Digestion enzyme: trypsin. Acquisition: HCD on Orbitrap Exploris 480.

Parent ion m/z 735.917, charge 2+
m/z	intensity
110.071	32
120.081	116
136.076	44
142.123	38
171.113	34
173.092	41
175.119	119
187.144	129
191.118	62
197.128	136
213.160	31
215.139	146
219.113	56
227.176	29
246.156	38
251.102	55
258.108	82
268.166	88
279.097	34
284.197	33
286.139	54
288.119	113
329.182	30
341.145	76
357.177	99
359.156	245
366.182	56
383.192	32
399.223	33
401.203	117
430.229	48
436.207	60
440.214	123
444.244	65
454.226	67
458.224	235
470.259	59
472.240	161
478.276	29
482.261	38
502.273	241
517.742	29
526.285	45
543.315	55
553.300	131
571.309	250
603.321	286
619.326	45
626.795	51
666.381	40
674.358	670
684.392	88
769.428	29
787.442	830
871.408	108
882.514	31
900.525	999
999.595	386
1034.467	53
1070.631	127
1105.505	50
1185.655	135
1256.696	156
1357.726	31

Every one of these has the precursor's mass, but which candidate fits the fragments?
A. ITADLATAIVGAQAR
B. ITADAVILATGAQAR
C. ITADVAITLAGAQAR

Option B. Number of matched b and y ions: 9 for A, 16 for B and 13 for C.

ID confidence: 0.99
What each peak is:
  175.12 y1 +R
  246.16 y2 +A
  502.27 y5 +GAQ
  603.32 y6 +T
  674.36 y7 +A
  787.44 y8 +L
  900.53 y9 +I
  999.60 y10 +V
  1070.63 y11 +A
  1185.66 y12 +D
  1256.70 y13 +A
  215.14 b2 +IT
  401.20 b4 +AD
  472.24 b5 +A
  571.31 b6 +V
  684.39 b7 +I
  769.43 y8-H2O
  882.51 y9-H2O
  197.13 b2-H2O
  268.17 b3-H2O
  383.19 b4-H2O
  454.23 b5-H2O
  553.30 b6-H2O
  666.38 b7-H2O
  187.14 a2
  444.24 a5
  543.32 a6
  171.11 int. AV
  173.09 int. TA
  213.16 int. VI
  227.18 int. IL
  258.11 int. ADA
  284.20 int. AVI
  286.14 int. DAV
  288.12 int. TAD
  357.18 int. ADAV
  359.16 int. TADA
  399.22 int. DAVI